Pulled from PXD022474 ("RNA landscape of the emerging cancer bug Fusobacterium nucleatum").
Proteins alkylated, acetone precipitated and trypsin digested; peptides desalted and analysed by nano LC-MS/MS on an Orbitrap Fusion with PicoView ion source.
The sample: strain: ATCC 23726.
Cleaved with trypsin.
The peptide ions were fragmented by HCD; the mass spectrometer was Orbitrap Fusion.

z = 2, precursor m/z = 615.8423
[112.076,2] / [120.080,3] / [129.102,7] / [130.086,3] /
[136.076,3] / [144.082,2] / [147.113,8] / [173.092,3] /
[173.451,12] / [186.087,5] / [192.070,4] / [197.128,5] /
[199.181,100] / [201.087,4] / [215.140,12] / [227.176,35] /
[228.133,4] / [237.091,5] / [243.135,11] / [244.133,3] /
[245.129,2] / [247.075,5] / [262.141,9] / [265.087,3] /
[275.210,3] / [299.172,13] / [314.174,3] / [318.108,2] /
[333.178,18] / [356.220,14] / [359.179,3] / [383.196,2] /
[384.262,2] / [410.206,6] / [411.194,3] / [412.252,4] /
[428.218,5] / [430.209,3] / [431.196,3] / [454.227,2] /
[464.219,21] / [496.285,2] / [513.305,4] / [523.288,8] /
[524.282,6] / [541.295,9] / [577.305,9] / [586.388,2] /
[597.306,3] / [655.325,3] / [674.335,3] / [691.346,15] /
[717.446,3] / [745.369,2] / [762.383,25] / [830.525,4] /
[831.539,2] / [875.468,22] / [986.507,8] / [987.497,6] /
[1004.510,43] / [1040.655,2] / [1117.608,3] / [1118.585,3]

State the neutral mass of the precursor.
(m/z − 1.00728) × 2 = 1229.670 Da.

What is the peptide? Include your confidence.
- LIELANLMADK (99%)

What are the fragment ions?
147.113 [y1], 262.141 [y2], 333.178 [y3], 464.219 [y4], 577.305 [y5], 691.346 [y6], 762.383 [y7], 875.468 [y8], 1004.510 [y9], 227.176 [b2], 356.220 [b3], 129.102 [y1-H2O], 130.086 [y1-NH3], 986.507 [y9-H2O], 199.181 [a2], 186.087 [internal AN], 215.140 [internal IE-CO], 228.133 [internal NL], 243.135 [internal IE], 299.172 [internal LAN], 314.174 [internal ELA], 359.179 [internal NLM], 428.218 [internal ELAN], 431.196 [internal LMAD]

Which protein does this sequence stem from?
Metallo-beta-lactamase domain protein (fprA, D5RFV7), residues 387 to 397.